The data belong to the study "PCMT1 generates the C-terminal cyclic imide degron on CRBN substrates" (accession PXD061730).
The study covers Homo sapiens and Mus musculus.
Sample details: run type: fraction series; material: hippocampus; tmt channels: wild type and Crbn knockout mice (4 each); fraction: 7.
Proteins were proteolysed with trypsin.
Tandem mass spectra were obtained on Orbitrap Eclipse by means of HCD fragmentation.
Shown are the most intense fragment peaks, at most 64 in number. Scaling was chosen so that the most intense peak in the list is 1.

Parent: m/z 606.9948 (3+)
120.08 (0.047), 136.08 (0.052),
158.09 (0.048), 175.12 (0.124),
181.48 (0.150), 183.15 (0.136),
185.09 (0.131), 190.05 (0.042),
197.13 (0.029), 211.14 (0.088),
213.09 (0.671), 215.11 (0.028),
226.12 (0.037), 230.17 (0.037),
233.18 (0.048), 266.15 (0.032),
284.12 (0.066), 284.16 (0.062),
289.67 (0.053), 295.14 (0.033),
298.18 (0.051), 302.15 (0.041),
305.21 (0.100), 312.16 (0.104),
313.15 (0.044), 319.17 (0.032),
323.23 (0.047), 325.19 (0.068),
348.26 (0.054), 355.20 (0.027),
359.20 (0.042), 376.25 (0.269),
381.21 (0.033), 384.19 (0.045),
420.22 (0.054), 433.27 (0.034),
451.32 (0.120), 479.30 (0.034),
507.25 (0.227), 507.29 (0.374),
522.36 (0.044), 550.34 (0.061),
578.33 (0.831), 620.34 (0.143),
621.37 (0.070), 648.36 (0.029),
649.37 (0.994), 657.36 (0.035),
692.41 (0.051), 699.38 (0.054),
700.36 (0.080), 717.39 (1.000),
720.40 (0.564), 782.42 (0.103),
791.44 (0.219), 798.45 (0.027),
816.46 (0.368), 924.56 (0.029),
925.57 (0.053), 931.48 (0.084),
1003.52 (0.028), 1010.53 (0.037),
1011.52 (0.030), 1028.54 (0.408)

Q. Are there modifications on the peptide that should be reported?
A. Yes, it has a TMTpro tag on the N-terminus.

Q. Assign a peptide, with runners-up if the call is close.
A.
1. (tmtpro)-AMAAAAPDVPLSTSGR: 0.99

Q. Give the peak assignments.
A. y7 (717.39) | b4 (649.37) | b3 (578.33) | internal-PD (213.09) | b5 (720.40) | y10 (1028.54) | b2 (507.29) | y8 (816.46) | b1 (376.25) | y5 (507.25) | b6 (791.44) | y6 (620.34) | internal-PL-CO (183.15) | internal-PD-CO (185.09) | y1 (175.12) | internal-PDV (312.16) | tag ion (305.21) | internal-PL (211.14) | y9 (931.48) | y7-NH3 (700.36) | a4 (621.37) | internal-APD (284.12) | a3 (550.34) | y7-H2O (699.38) | a1 (348.26) | y4 (420.22) | internal-PLS (298.18) | a5 (692.41) | y1-NH3 (158.09) | y7 2+ (359.20) | y3-NH3 (302.15) | y10-H2O (1010.53) | a2 (479.30) | y3 (319.17) | y10-NH3 (1011.52) | internal-VP (197.13) | y2-NH3 (215.11) | b8 (1003.52) | y8-H2O (798.45)

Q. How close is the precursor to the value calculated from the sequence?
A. We calculate m/z 606.9950, so the error is -0.2 ppm.